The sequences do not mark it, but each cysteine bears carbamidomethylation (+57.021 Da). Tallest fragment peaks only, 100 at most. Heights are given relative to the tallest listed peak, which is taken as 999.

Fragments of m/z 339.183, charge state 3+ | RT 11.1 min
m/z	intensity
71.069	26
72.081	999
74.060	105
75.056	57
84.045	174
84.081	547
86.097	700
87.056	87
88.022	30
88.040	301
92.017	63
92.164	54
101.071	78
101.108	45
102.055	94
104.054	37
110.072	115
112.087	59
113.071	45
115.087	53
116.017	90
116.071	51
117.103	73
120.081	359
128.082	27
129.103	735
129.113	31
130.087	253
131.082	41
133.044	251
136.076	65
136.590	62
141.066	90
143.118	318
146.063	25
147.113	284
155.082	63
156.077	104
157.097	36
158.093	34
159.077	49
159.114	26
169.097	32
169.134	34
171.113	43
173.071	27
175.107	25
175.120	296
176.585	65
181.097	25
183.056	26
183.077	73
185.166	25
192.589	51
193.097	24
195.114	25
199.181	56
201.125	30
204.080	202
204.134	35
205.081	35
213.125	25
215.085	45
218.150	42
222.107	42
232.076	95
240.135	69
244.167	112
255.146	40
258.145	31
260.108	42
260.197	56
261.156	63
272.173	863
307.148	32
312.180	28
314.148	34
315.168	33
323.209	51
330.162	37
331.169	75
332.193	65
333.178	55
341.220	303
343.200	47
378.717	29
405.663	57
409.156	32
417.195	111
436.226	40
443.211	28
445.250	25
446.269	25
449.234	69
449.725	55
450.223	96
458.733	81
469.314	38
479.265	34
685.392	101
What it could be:
#1 VCASEKPPK	99%
Elemental formula: C43H74N12O14S | Backbone bonds with an ion: 7 of 8 | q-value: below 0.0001 | Protein: Ubiquitin carboxyl-terminal hydrolase 5 (Usp5, P56399) | Organism: Mus musculus | Precursor neutral mass: 1014.527 Da | Order not fixed by the main ion series: S4-E5
What each peak is:
72.081 → imm V
74.060 → y1^2
84.045 → imm E-H2O
84.081 → imm K-NH3
101.108 → imm K
102.055 → imm E
129.103 → y1-H2O
130.087 → y1-NH3
133.044 → imm C(cam)
147.113 → y1
171.113 → y3^2
244.167 → y2
260.108 → b2
323.209 → y3-H2O
333.178 → precursor-H2O^3
341.220 → y3
343.200 → y6^2
378.717 → y7^2
449.725 → y8-H2O^2
450.223 → y8-NH3^2
458.733 → y8^2
469.314 → y4
685.392 → y6

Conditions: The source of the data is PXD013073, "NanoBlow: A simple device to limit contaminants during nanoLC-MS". Sample organism: Mus musculus. Recorded for this sample: material: brain tryptic digest; dose: 100 ng peptide injected. The digest was prepared with trypsin. Instrument: Q Exactive, HCD.